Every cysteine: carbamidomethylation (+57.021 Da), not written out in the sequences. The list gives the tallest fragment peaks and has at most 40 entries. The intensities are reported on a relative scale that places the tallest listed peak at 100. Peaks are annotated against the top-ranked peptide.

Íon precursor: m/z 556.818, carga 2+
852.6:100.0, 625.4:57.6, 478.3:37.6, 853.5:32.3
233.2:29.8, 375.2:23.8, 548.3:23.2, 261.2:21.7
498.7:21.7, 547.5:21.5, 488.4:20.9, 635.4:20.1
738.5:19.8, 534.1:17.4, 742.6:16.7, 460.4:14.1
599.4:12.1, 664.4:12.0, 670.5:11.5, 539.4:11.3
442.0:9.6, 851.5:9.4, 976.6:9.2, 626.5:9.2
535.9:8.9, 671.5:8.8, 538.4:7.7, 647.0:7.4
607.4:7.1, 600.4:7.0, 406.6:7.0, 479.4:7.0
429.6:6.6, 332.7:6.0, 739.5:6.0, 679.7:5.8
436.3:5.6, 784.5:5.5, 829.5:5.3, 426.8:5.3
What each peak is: y7 (852.6), y5 (625.4), y4 (478.3), y7 isotope (853.5), a2 (233.2), b3 (375.2), b2 (261.2), b4 (488.4), b5 (635.4), y6 (738.5), y4-H2O or a4 (460.4), y5 isotope (626.5), y4 isotope (479.4), y6 isotope (739.5), y7++ (426.8)
Match: FINLFPETK(+4)
Conf.: firm
Mods: a SILAC label on K9; Chemical formula: C54H77[2H]4N11O14; Explained intensity: 61%; Backbone bonds with an ion: 4 of 8; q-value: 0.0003; Source protein: AP-2 complex subunit alpha-1 (AP2A1, O95782); Protein's organism: Homo sapiens; Precursor neutral mass: 1111.621 Da

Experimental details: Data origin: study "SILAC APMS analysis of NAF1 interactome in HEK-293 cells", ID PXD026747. The biological material was derived from Homo sapiens. Sample conditions: strain: Flp-In T-REx 293; material: cells; time: 3 h induction. Protein digestion was performed with trypsin. Instrument of acquisition: LTQ Orbitrap Elite. Fragment masses are of low resolution, good to about 0.5 m/z.